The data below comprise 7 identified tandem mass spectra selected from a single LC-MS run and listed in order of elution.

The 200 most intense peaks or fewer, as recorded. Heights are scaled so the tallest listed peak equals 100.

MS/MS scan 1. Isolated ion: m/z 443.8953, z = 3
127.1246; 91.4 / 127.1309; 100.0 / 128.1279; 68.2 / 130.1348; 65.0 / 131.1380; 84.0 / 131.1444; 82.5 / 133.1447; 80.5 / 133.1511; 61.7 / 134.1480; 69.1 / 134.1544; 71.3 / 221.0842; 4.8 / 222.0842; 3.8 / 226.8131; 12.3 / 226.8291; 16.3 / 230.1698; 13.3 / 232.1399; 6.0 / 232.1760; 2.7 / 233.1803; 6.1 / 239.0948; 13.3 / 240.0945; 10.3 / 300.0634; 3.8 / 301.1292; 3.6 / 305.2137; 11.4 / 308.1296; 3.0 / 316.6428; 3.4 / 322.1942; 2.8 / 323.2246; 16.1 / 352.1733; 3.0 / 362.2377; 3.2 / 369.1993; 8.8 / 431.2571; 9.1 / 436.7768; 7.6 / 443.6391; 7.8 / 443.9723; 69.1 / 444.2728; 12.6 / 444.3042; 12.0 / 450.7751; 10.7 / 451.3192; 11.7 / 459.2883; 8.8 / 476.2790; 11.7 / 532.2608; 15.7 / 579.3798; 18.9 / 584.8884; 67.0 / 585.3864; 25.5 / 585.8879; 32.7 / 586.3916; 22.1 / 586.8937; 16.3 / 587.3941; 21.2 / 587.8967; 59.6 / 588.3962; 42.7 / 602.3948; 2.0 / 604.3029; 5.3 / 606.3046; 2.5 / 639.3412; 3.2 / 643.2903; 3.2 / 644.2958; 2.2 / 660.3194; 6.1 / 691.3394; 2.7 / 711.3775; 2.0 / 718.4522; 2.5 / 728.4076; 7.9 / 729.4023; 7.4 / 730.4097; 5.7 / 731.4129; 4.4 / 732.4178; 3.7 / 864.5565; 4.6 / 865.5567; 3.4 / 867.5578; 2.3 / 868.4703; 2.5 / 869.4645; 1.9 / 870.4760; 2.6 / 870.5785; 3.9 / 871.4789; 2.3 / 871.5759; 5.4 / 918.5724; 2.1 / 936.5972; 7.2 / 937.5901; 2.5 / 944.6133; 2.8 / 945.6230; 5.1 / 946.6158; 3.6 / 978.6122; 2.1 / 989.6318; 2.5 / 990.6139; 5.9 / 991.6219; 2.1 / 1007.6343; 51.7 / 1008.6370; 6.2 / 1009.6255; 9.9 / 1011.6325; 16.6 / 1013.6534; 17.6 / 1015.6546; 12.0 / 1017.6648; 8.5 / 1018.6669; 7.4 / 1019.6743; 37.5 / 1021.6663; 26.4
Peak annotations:
604.3029 → y5
691.3394 → y6 +S
362.2377 → b1 +(tmtpro)-G
476.2790 → b2 +N
639.3412 → b3 +Y
305.2137 → whole tag
127.1246 → reporter ion
127.1309 → reporter ion
128.1279 → reporter ion
130.1348 → reporter ion
131.1380 → reporter ion
131.1444 → reporter ion
133.1447 → reporter ion
133.1511 → reporter ion
134.1480 → reporter ion
134.1544 → reporter ion
Potential peptides:
1. (tmtpro)-GNYSSDLNR, 0.90
Mods: a TMTpro tag on the N-terminus; Chemical formula: C49[13C]7H89N15[15N]2O20; Monoisotopic mass: 1328.6645 Da; Mass error: -0.3 ppm; Intensity explained: 47%; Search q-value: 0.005; Neutral mass: 1328.664 Da

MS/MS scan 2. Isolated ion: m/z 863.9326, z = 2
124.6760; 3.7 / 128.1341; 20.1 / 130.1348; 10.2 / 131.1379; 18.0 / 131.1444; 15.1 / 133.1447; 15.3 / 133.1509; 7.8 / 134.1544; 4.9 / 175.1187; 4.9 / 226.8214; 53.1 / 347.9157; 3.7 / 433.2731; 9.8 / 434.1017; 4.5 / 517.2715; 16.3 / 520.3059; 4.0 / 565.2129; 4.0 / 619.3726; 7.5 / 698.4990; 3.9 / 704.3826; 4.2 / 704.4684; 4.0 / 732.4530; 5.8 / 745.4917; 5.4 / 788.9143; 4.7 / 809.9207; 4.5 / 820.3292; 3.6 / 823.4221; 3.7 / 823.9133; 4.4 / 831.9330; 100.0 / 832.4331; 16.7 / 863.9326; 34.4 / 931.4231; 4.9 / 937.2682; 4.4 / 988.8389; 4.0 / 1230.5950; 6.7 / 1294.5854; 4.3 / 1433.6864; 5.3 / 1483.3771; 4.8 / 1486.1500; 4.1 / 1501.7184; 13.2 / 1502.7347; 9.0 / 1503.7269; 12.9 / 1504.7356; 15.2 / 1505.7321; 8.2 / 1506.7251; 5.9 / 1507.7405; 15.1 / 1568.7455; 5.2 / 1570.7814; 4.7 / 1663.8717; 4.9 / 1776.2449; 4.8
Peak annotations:
175.1187 → y1 +R
517.2715 → y4 +VNE
1294.5854 → y11
433.2731 → b1 +(tmtpro)-Q
520.3059 → b2 +S
619.3726 → b3 +V
732.4530 → b4 +L
1230.5950 → y11-64
831.9330 → parent-64^2
863.9326 → parent^2
128.1341 → reporter ion
130.1348 → reporter ion
131.1379 → reporter ion
131.1444 → reporter ion
133.1447 → reporter ion
133.1509 → reporter ion
134.1544 → reporter ion
832.4331 → parent-64^2+i
Potential peptides:
1. (tmtpro)-QSVLEM(ox)SDVNER, 0.90
Mods: a TMTpro tag on the N-terminus and oxidation on M6; Chemical formula: C64[13C]7H120N18[15N]2O27S; Monoisotopic mass: 1725.8528 Da; Mass error: -1.2 ppm; Intensity explained: 56%; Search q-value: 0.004; Neutral mass: 1725.851 Da

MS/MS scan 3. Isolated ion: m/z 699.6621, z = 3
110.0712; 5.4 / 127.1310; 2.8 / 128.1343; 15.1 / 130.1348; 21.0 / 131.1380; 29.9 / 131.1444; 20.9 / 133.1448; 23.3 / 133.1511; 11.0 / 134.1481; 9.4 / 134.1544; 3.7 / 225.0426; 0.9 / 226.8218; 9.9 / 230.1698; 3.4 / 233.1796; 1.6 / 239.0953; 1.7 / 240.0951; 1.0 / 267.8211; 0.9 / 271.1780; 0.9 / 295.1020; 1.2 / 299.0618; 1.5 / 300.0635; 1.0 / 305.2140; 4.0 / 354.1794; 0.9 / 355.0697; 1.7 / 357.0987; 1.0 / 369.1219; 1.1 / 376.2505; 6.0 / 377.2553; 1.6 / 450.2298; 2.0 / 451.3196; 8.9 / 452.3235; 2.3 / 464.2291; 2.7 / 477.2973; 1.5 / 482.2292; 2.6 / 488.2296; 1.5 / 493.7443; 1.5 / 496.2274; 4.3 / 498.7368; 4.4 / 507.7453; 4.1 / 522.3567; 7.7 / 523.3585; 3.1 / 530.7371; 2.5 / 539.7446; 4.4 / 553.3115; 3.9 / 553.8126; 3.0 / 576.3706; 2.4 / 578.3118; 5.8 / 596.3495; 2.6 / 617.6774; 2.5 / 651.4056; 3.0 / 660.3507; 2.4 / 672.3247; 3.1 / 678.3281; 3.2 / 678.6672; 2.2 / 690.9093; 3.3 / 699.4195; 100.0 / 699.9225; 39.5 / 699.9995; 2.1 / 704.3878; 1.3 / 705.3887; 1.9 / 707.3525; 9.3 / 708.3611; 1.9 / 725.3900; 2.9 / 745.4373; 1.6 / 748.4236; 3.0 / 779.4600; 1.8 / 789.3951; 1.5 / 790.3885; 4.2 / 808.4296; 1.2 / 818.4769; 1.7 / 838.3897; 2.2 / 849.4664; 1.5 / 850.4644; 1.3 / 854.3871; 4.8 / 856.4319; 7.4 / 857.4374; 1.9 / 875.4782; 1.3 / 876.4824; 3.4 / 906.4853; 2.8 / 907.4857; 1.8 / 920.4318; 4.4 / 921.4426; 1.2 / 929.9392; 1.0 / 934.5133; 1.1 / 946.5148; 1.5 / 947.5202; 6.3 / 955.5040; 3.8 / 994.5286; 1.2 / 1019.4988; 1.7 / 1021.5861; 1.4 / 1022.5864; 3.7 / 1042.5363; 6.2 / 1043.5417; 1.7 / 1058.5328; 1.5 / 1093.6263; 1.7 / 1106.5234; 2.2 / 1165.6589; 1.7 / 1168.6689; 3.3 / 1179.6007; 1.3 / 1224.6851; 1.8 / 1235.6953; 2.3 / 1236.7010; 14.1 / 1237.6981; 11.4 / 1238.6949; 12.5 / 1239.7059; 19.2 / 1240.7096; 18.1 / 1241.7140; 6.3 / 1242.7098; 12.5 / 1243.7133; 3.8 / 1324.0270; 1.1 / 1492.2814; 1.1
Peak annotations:
660.3507 → y6
789.3951 → y7 +E
920.4318 → y8 +M
1019.4988 → y9 +V
1106.5234 → y10 +S
578.3118 → b3 +(tmtpro)-TGD
707.3525 → b4 +E
854.3871 → b5 +M(ox)
496.2274 → b6^2 +H
539.7446 → b7^2 +S
271.1780 → y2-17
596.3495 → y6-64
725.3900 → y7-64
856.4319 → y8-64
955.5040 → y9-64
1042.5363 → y10-64
1179.6007 → y11-64
790.3885 → b5-64
530.7371 → b7-18^2
678.3281 → parent-64^3
110.0712 → immonium H
305.2140 → whole tag
127.1310 → reporter ion
128.1343 → reporter ion
130.1348 → reporter ion
131.1380 → reporter ion
131.1444 → reporter ion
133.1448 → reporter ion
133.1511 → reporter ion
134.1481 → reporter ion
134.1544 → reporter ion
678.6672 → parent-64^3+i
708.3611 → b4+i
857.4374 → y8-64+i
921.4426 → y8+i
1043.5417 → y10-64+i
Potential peptides:
1. (tmtpro)-TGDEM(ox)HSVMEAGPM(ox)LR, 0.99
Mods: a TMTpro tag on the N-terminus, oxidation on M5 and oxidation on M14; Chemical formula: C79[13C]7H142N22[15N]2O30S3; Monoisotopic mass: 2095.9661 Da; Mass error: -0.8 ppm; Intensity explained: 37%; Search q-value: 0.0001; Neutral mass: 2095.964 Da

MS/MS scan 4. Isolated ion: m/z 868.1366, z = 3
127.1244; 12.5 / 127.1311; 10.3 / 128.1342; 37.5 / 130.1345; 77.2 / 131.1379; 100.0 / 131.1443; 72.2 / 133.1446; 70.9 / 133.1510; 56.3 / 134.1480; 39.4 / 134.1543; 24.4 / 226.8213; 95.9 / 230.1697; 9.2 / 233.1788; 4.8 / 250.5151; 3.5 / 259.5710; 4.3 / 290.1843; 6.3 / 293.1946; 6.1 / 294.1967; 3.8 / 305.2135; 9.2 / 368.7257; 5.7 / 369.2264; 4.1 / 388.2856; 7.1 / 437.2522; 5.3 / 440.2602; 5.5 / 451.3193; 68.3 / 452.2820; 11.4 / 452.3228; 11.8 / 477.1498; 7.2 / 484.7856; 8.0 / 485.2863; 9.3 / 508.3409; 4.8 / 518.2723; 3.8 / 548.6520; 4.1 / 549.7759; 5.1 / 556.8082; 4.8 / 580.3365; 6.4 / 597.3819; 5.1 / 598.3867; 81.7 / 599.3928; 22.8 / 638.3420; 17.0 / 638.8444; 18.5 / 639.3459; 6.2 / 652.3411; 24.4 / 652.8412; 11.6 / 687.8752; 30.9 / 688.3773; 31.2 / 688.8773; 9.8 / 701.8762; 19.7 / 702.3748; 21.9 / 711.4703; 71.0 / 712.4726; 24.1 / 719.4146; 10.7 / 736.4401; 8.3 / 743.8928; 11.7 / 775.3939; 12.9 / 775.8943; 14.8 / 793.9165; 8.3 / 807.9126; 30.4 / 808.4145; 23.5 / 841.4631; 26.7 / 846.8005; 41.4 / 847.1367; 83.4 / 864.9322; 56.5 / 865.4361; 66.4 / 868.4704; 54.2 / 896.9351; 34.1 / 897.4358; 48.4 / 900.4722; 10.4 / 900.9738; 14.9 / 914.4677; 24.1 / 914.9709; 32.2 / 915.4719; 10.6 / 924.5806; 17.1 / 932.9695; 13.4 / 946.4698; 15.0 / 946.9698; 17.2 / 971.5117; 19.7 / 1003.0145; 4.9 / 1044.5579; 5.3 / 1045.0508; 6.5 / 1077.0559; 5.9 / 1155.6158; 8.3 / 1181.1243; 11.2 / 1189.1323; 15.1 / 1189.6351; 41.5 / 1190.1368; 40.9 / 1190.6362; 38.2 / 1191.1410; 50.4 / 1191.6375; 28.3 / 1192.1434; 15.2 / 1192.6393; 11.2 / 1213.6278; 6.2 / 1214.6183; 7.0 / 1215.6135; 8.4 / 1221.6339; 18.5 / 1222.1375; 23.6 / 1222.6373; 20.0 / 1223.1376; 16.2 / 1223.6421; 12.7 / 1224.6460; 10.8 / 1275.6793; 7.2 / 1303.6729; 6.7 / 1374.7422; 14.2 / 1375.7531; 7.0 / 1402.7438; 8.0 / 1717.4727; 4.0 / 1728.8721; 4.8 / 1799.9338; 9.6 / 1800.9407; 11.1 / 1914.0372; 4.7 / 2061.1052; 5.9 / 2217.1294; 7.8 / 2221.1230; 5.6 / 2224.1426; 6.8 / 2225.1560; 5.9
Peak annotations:
451.3193 → y1 +K(tmtpro)
598.3867 → y2 +F
711.4703 → y3 +L
924.5806 → y5 +NV
452.2820 → b1 +(tmtpro)-F
580.3365 → b2 +Q
736.4401 → b3 +R
368.7257 → b3^2
1303.6729 → b8
652.3411 → b8^2
1402.7438 → b9 +V
701.8762 → b9^2
775.3939 → b10^2 +M(ox)
896.9351 → b12^2 +EN
946.4698 → b13^2 +V
1003.0145 → b14^2 +L
719.4146 → b3-17
1728.8721 → b12-64
1275.6793 → a8
1374.7422 → a9
846.8005 → parent-64^3
305.2135 → whole tag
127.1244 → reporter ion
127.1311 → reporter ion
128.1342 → reporter ion
130.1345 → reporter ion
131.1379 → reporter ion
131.1443 → reporter ion
133.1446 → reporter ion
133.1510 → reporter ion
134.1480 → reporter ion
134.1543 → reporter ion
369.2264 → b3^2+i
452.3228 → y1+i
599.3928 → y2+i
652.8412 → b8^2+i
702.3748 → b9^2+i
712.4726 → y3+i
775.8943 → b10^2+i
847.1367 → parent-64^3+i
897.4358 → b12^2+i
946.9698 → b13^2+i
1375.7531 → a9+i
Potential peptides:
1. (tmtpro)-FQRPYGSYVM(ox)ENVLFK(tmtpro), 0.99
Mods: a TMTpro tag on the N-terminus, oxidation on M10 and a TMTpro tag on K16; Chemical formula: C109[13C]14H186N24[15N]4O31S; Monoisotopic mass: 2601.3911 Da; Mass error: -1.2 ppm; Intensity explained: 51%; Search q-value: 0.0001; Neutral mass: 2601.388 Da

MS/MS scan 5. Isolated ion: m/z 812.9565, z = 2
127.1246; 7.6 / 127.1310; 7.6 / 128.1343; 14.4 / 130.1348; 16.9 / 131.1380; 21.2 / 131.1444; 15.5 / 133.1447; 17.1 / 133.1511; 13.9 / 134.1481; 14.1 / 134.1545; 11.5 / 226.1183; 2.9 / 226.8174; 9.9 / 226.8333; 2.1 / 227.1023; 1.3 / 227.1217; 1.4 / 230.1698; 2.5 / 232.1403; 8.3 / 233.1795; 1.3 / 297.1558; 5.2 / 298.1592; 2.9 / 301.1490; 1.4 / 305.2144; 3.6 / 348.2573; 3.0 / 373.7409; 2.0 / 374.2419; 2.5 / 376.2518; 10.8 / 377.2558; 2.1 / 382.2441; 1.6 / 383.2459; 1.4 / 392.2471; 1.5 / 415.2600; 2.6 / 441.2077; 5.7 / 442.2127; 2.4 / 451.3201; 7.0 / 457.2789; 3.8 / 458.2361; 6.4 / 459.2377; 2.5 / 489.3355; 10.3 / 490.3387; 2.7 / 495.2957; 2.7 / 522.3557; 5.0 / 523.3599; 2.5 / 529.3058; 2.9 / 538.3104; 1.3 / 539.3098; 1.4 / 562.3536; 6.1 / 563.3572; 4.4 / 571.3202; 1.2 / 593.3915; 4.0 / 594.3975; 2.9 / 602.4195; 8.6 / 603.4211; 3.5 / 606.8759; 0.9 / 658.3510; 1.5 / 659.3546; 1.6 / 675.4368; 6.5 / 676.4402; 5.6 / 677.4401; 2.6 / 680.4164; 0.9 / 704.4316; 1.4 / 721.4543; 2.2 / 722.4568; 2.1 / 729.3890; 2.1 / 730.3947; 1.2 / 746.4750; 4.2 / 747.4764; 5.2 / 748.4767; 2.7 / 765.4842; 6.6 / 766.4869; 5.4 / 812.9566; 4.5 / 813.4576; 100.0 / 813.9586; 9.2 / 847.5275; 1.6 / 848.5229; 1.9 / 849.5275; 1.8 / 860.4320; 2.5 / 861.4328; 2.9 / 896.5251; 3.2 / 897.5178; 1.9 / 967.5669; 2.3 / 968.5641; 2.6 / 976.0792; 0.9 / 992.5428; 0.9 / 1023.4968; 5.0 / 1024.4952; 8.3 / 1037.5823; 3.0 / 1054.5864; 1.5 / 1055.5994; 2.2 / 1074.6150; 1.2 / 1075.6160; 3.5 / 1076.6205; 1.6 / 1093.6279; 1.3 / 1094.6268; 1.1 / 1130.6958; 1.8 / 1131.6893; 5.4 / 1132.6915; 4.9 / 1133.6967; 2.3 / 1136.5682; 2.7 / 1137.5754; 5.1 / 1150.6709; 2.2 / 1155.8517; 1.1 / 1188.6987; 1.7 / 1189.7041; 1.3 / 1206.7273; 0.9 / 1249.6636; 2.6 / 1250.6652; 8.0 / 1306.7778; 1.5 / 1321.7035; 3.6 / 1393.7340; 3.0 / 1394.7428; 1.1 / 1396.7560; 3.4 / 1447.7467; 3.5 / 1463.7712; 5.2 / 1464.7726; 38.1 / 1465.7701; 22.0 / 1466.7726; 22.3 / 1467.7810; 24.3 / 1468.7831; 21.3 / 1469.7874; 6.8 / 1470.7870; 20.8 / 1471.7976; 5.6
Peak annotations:
232.1403 → y2 +GR
458.2361 → y4 +PE
571.3202 → y5 +L
658.3510 → y6 +S
729.3890 → y7 +A
860.4320 → y8 +M
1023.4968 → y9 +Y
1136.5682 → y10 +I
1249.6636 → y11 +L
376.2518 → b1 +(tmtpro)-A
489.3355 → b2 +L
602.4195 → b3 +I
765.4842 → b4 +Y
896.5251 → b5 +M
967.5669 → b6 +A
1054.5864 → b7 +S
441.2077 → y4-17
747.4764 → b4-18
348.2573 → a1
812.9566 → parent^2
305.2144 → whole tag
127.1246 → reporter ion
127.1310 → reporter ion
128.1343 → reporter ion
130.1348 → reporter ion
131.1380 → reporter ion
131.1444 → reporter ion
133.1447 → reporter ion
133.1511 → reporter ion
134.1481 → reporter ion
134.1545 → reporter ion
377.2558 → b1+i
442.2127 → y4-17+i
459.2377 → y4+i
490.3387 → b2+i
603.4211 → b3+i
730.3947 → y7+i
748.4767 → b4-18+i
766.4869 → b4+i
968.5641 → b6+i
Potential peptides:
1. (tmtpro)-ALIYMASLPEGR, 0.99
Mods: a TMTpro tag on the N-terminus; Chemical formula: C67[13C]7H122N16[15N]2O20S; Monoisotopic mass: 1623.8979 Da; Mass error: +0.3 ppm; Intensity explained: 36%; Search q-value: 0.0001; Neutral mass: 1623.898 Da
Apparently also in the isolation window: (tmtpro)-SVAIATTGSLVPQALQAAK(tmtpro), 3+, precursor 812.15. Ions: y1 451.3201, y2 522.3557, b3 562.3536, y3 593.3915, b4 675.4368, y4 721.4543, b5 746.4750, b6 847.5275

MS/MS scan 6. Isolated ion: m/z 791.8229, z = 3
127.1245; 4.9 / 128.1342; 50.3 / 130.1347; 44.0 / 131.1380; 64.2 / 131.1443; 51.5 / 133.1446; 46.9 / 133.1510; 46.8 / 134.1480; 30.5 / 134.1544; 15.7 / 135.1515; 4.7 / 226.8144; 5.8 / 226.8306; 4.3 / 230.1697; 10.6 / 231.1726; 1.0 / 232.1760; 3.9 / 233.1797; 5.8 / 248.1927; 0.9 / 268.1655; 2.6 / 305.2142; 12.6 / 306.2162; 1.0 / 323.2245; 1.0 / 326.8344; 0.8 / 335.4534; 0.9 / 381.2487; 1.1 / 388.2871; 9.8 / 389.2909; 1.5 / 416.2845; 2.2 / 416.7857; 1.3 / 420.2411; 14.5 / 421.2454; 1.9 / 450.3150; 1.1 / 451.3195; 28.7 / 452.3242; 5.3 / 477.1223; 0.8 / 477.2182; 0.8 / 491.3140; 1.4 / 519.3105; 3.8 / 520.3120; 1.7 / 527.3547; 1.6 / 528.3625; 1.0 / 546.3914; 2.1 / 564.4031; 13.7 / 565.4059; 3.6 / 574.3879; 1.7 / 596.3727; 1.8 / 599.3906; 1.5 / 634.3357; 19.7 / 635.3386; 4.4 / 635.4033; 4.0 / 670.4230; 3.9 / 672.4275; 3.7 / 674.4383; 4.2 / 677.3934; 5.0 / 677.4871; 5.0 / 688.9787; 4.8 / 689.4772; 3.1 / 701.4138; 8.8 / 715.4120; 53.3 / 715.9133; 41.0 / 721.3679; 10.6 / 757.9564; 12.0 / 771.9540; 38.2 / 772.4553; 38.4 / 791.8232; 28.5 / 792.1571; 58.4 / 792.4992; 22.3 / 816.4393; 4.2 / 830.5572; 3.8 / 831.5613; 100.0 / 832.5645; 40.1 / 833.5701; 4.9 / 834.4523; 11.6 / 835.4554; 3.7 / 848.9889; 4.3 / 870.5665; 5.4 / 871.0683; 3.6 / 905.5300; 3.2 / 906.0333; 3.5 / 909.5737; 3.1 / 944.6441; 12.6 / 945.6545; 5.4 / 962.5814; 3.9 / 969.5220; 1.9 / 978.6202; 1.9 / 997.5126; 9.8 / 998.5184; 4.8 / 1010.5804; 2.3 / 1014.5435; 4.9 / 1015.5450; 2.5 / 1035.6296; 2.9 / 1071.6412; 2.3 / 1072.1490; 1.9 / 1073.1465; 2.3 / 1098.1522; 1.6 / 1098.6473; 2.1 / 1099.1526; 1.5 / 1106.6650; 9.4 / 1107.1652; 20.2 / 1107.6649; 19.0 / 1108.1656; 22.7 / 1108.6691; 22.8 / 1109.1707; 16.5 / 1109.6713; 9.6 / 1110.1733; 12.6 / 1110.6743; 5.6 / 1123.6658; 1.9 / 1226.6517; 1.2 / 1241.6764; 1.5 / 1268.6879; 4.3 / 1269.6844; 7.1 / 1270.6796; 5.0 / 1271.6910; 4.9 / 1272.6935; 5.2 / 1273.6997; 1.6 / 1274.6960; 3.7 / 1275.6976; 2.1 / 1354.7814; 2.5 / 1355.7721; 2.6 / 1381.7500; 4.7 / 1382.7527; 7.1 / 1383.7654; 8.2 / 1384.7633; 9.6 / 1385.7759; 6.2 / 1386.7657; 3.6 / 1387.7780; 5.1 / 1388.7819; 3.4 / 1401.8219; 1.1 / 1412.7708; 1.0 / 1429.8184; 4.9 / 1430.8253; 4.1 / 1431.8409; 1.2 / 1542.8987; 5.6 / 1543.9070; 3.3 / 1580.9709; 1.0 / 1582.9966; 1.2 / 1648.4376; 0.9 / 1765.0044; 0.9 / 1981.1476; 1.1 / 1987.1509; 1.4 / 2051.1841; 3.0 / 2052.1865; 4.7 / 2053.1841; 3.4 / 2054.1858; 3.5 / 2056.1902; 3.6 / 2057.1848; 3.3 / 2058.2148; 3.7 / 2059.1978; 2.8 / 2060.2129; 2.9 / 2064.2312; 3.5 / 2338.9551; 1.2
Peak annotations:
451.3195 → y1 +K(tmtpro)
564.4031 → y2 +L
677.4871 → y3 +L
831.5613 → y5 +PG
416.2845 → y5^2
944.6441 → y6 +I
688.9787 → y7^2 +K(tmtpro)
870.5665 → y10^2 +SIY
420.2411 → b1 +(tmtpro)-D
519.3105 → b2 +V
634.3357 → b3 +D
721.3679 → b4 +S
834.4523 → b5 +I
997.5126 → b6 +Y
1429.8184 → b7 +K(tmtpro)
715.4120 → b7^2
1542.8987 → b8 +I
771.9540 → b8^2
848.9889 → b10^2 +PG
905.5300 → b11^2 +L
546.3914 → y2-18
816.4393 → b5-18
491.3140 → a2
969.5220 → a6
1401.8219 → a7
791.8232 → parent^3
268.1655 → IPG internal
381.2487 → IPGL internal
596.3727 → YK(tmtpro) internal
305.2142 → whole tag
127.1245 → reporter ion
128.1342 → reporter ion
130.1347 → reporter ion
131.1380 → reporter ion
131.1443 → reporter ion
133.1446 → reporter ion
133.1510 → reporter ion
134.1480 → reporter ion
134.1544 → reporter ion
135.1515 → reporter ion
306.2162 → whole tag+i
416.7857 → y5^2+i
421.2454 → b1+i
452.3242 → y1+i
520.3120 → b2+i
565.4059 → y2+i
635.3386 → b3+i
689.4772 → y7^2+i
715.9133 → b7^2+i
772.4553 → b8^2+i
792.1571 → parent^3+i
832.5645 → y5+i
833.5701 → y5+2i
835.4554 → b5+i
871.0683 → y10^2+i
906.0333 → b11^2+i
945.6545 → y6+i
998.5184 → b6+i
1430.8253 → b7+i
1431.8409 → b7+2i
1543.9070 → b8+i
Potential peptides:
1. (tmtpro)-DVDSIYK(tmtpro)IPGLLK(tmtpro), 0.99
Mods: a TMTpro tag on the N-terminus, a TMTpro tag on K7 and a TMTpro tag on K13; Chemical formula: C92[13C]21H188N18[15N]6O29; Monoisotopic mass: 2372.4501 Da; Mass error: -1.3 ppm; Intensity explained: 70%; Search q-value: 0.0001; Neutral mass: 2372.447 Da

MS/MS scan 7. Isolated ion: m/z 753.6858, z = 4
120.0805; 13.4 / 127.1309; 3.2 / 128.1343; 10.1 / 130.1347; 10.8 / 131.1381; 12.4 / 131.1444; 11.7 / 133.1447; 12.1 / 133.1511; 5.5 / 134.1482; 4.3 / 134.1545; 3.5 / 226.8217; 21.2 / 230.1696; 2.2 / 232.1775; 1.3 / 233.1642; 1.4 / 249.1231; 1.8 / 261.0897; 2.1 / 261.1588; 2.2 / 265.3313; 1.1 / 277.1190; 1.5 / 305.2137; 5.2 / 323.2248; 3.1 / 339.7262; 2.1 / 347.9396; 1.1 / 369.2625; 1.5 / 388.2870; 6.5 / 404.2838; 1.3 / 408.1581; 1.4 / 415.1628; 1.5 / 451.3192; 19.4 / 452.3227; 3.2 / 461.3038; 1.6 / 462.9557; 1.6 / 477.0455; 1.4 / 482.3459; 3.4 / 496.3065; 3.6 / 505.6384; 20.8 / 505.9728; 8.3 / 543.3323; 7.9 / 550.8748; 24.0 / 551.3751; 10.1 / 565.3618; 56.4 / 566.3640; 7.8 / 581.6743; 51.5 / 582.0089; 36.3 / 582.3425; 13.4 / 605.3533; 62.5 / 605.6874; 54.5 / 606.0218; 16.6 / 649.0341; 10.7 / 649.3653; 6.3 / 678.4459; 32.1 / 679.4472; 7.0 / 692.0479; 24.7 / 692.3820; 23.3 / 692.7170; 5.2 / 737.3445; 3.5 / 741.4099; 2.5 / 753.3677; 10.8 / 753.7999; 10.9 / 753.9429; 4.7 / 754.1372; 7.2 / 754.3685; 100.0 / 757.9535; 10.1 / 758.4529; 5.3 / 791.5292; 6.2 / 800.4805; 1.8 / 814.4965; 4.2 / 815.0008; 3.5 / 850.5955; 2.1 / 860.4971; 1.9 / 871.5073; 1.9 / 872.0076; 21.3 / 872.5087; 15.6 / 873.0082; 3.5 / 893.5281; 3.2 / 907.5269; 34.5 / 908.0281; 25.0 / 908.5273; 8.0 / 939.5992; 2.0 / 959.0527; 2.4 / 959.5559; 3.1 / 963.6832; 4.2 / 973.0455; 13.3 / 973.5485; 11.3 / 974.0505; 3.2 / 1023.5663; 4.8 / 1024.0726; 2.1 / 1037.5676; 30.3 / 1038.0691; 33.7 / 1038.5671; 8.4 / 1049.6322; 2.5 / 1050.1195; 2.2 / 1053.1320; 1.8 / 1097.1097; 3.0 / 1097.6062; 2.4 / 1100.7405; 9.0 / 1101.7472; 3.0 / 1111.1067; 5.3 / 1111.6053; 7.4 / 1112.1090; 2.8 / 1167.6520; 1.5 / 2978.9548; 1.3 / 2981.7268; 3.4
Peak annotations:
451.3192 → y1 +K(tmtpro)
565.3618 → y2 +N
678.4459 → y3 +I
339.7262 → y3^2
791.5292 → y4 +L
369.2625 → b1^2 +(tmtpro)-K(tmtpro)
850.5955 → b2 +I
963.6832 → b3 +I
482.3459 → b3^2
1100.7405 → b4 +H
550.8748 → b4^2
757.9535 → b8^2
505.6384 → b8^3
814.4965 → b9^2 +I
543.3323 → b9^3
872.0076 → b10^2 +D
581.6743 → b10^3
907.5269 → b11^2 +A
605.3533 → b11^3
973.0455 → b12^2 +M
649.0341 → b12^3
1037.5676 → b13^2 +E
692.0479 → b13^3
1111.1067 → b14^2 +F
1167.6520 → b15^2 +L
1049.6322 → y6-18
233.1642 → FL-28 internal
249.1231 → EF-28 internal
261.0897 → ME internal
261.1588 → FL internal
277.1190 → EF internal
408.1581 → MEF internal
415.1628 → PMGE internal
120.0805 → immonium F
305.2137 → whole tag
127.1309 → reporter ion
128.1343 → reporter ion
130.1347 → reporter ion
131.1381 → reporter ion
131.1444 → reporter ion
133.1447 → reporter ion
133.1511 → reporter ion
134.1482 → reporter ion
134.1545 → reporter ion
452.3227 → y1+i
505.9728 → b8^3+i
551.3751 → b4^2+i
566.3640 → y2+i
582.0089 → b10^3+i
582.3425 → b10^3+2i
605.6874 → b11^3+i
606.0218 → b11^3+2i
649.3653 → b12^3+i
679.4472 → y3+i
692.3820 → b13^3+i
692.7170 → b13^3+2i
758.4529 → b8^2+i
815.0008 → b9^2+i
872.5087 → b10^2+i
873.0082 → b10^2+2i
908.0281 → b11^2+i
908.5273 → b11^2+2i
973.5485 → b12^2+i
974.0505 → b12^2+2i
1038.0691 → b13^2+i
1038.5671 → b13^2+2i
1101.7472 → b4+i
1111.6053 → b14^2+i
1112.1090 → b14^2+2i
Potential peptides:
1. (tmtpro)-K(tmtpro)IIHPMGEIDAMEFLINK(tmtpro), 0.99
Mods: a TMTpro tag on the N-terminus, a TMTpro tag on K1 and a TMTpro tag on K18; Chemical formula: C119[13C]21H230N26[15N]6O35S2; Monoisotopic mass: 3010.7169 Da; Mass error: -0.9 ppm; Intensity explained: 80%; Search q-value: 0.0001; Neutral mass: 3010.714 Da

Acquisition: Protease used: trypsin. The instrument in this experiment was Orbitrap Fusion Lumos.